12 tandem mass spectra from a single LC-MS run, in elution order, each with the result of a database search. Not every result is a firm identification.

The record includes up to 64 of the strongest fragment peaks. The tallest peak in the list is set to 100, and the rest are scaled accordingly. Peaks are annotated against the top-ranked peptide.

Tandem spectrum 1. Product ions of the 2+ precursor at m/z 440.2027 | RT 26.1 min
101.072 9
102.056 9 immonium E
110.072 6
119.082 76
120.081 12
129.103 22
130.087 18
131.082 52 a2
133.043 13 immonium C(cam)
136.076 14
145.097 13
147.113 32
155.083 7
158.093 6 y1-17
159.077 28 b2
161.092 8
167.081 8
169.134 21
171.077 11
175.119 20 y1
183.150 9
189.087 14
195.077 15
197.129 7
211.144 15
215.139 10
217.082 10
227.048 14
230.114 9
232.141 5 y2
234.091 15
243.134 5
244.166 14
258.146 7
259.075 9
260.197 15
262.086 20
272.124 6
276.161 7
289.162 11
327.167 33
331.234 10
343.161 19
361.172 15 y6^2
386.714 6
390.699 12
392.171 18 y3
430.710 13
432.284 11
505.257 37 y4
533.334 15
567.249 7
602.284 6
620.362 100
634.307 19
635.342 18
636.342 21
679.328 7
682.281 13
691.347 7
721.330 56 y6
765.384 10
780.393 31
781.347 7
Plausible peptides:
  SASELC[+57.0215]GR (likely)
  SATDLC[+57.0215]GR (unlikely)
  SASEIC[+57.0215]GR (unlikely)
Neutral mass: 878.391 Da

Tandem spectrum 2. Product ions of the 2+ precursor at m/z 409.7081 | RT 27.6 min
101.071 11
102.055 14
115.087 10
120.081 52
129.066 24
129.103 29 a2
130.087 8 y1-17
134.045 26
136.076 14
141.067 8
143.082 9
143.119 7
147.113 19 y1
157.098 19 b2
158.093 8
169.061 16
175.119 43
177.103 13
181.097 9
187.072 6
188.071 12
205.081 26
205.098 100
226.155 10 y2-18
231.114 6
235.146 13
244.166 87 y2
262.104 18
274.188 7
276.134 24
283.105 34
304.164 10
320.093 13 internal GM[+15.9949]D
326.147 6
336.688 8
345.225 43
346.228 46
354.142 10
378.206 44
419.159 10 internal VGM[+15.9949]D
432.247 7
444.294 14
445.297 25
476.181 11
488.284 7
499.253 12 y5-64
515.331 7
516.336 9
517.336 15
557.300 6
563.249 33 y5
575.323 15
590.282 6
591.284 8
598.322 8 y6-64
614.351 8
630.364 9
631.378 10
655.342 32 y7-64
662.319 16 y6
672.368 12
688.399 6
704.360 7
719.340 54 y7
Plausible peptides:
  VGVGM[+15.9949]DPK (probable)
Taxon: Gallus gallus
Neutral mass: 817.402 Da

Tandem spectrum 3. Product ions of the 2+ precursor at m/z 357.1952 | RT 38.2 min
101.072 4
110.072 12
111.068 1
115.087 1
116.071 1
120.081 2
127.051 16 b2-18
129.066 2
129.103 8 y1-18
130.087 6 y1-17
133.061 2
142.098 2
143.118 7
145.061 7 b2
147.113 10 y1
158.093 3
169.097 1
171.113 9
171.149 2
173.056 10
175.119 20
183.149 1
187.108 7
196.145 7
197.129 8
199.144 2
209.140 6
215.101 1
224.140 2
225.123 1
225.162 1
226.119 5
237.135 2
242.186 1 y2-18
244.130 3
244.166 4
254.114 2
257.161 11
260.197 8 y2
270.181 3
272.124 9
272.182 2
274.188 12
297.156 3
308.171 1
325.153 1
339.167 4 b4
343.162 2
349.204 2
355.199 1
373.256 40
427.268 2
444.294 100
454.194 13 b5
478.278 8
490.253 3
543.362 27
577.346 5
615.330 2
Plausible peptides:
  SGPPDIK (unlikely)
Neutral mass: 712.376 Da

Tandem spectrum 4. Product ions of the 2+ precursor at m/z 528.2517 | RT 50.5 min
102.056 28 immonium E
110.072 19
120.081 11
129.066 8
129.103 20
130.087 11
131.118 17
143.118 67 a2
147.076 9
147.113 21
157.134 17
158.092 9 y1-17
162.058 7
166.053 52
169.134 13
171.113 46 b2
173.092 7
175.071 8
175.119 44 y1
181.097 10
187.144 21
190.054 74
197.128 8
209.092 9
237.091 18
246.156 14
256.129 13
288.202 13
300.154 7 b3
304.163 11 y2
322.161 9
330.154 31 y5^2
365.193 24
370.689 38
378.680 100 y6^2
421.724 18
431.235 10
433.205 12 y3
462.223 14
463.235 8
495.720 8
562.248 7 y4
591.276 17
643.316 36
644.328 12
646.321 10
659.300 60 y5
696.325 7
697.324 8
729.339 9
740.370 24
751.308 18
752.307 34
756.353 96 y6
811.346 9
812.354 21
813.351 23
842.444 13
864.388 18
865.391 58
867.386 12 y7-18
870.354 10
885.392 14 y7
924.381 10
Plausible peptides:
  GLEPPEEER (confident)
Taxon: Gallus gallus
Neutral mass: 1054.489 Da

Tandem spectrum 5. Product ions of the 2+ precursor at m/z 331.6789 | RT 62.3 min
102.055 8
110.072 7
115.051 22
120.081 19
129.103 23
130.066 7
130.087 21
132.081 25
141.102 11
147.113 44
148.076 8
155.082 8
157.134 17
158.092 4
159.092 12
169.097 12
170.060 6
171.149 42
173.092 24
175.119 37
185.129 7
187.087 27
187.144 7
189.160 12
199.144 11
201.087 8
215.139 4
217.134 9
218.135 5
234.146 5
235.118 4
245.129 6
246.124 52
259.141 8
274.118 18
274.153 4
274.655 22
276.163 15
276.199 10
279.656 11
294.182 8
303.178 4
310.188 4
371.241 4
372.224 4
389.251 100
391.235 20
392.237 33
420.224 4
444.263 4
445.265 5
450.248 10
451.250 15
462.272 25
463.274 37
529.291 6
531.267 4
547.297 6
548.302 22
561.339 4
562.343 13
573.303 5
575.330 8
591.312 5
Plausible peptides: no confident match
Neutral mass: 661.343 Da

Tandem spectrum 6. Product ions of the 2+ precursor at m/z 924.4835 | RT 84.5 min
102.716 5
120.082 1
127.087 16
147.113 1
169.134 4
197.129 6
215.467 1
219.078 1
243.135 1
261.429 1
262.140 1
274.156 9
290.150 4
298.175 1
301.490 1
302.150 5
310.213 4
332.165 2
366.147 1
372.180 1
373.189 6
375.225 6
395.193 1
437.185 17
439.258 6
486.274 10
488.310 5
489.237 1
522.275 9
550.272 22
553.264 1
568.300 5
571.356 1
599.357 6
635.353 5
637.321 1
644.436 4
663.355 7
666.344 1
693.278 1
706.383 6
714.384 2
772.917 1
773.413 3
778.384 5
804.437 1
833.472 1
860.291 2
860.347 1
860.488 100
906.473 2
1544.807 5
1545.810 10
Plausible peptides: no reliable match
Neutral mass: 1846.952 Da

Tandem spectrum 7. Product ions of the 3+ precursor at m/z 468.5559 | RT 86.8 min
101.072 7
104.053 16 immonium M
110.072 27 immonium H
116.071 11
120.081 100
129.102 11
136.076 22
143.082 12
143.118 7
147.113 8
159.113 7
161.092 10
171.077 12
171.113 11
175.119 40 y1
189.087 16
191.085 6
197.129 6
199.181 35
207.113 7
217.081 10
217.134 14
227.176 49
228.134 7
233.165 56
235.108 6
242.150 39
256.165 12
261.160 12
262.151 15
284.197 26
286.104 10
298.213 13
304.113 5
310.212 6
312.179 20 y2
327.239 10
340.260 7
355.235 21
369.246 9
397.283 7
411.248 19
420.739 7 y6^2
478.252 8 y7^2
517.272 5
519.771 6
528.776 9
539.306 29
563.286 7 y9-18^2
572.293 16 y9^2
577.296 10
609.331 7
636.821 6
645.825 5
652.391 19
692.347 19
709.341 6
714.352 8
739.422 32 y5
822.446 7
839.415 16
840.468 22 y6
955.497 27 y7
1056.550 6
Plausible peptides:
  [+42.0106]-M[+15.9949]ATSDTDRRHR (possible)
Neutral mass: 1402.646 Da

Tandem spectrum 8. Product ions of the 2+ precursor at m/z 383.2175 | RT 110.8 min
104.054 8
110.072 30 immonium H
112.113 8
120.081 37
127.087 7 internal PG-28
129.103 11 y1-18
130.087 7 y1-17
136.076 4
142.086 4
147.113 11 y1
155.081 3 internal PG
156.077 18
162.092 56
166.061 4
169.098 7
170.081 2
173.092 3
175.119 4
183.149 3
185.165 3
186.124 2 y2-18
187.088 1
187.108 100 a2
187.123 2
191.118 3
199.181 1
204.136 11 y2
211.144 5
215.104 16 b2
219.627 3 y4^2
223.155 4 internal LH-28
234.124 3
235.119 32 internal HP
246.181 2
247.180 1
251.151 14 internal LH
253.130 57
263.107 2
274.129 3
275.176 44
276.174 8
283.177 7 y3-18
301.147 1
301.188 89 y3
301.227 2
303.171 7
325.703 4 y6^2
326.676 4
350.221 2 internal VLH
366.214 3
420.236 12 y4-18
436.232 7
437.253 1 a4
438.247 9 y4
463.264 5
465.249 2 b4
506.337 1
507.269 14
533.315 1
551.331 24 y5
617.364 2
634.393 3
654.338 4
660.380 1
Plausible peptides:
  DVLHPGK (probable)
Neutral mass: 764.420 Da

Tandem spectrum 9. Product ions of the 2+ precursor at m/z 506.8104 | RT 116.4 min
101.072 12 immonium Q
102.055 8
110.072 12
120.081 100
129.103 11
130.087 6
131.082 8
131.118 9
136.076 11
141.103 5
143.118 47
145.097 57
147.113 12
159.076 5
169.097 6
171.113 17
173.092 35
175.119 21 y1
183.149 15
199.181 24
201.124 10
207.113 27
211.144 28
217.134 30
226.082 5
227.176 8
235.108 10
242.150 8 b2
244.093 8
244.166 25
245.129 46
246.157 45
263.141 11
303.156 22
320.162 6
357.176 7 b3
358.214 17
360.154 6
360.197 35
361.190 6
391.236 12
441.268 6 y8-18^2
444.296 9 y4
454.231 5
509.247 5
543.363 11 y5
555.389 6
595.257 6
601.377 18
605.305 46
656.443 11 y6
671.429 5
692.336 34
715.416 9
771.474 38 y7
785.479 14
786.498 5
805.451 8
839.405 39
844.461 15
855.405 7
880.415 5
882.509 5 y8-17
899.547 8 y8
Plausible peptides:
  IQDIVGVLR (probable)
Neutral mass: 1011.606 Da

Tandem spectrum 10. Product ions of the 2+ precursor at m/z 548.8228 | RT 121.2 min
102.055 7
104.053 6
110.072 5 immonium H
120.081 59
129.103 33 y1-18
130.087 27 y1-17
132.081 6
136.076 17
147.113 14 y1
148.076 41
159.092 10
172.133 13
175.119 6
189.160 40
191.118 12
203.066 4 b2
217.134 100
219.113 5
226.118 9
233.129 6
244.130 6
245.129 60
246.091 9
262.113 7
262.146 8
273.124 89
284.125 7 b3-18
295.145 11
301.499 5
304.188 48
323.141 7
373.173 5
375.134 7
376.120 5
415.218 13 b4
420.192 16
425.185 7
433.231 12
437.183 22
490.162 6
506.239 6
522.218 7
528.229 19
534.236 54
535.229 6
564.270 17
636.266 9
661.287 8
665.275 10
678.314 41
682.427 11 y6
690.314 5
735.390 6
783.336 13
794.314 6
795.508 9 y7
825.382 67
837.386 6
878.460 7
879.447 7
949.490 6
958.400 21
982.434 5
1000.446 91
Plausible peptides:
  DSVLSLVHVK (possible)
Neutral mass: 1095.631 Da

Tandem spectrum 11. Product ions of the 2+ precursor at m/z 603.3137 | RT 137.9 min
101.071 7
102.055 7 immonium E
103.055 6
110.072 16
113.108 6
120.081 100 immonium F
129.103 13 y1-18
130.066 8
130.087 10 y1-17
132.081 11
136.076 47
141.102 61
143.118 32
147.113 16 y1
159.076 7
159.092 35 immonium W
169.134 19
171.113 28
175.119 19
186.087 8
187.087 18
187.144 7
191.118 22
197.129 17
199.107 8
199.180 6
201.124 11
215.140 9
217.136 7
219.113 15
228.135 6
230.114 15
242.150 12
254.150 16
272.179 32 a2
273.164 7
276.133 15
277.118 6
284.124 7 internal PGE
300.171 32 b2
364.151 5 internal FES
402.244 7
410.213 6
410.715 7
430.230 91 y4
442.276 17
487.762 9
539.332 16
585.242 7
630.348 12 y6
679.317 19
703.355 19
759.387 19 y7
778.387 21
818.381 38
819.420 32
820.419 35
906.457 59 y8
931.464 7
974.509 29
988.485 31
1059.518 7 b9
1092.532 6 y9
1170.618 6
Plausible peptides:
  LWFESIPGEK (probable)
Taxon: Gallus gallus
Neutral mass: 1204.613 Da

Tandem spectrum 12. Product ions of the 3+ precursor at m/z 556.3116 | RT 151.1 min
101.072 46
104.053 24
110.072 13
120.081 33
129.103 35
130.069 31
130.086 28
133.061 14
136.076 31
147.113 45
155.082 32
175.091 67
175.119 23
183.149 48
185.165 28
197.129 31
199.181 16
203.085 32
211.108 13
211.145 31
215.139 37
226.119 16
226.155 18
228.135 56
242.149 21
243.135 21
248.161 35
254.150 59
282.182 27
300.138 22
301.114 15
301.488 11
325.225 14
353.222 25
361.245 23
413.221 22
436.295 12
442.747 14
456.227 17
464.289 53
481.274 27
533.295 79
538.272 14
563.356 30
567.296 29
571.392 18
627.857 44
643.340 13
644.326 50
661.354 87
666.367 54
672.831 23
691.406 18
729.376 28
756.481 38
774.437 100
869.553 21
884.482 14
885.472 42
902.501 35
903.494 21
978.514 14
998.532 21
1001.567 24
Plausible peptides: no peptide assigned
Neutral mass: 1665.913 Da

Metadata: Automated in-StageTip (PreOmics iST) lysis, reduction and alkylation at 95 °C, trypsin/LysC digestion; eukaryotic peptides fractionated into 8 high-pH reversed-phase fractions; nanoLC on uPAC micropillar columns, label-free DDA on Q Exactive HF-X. Sample conditions: organism: Gallus gallus; fraction: high-pH fraction 7. Digestion was done with trypsin. Fragmentation | HCD.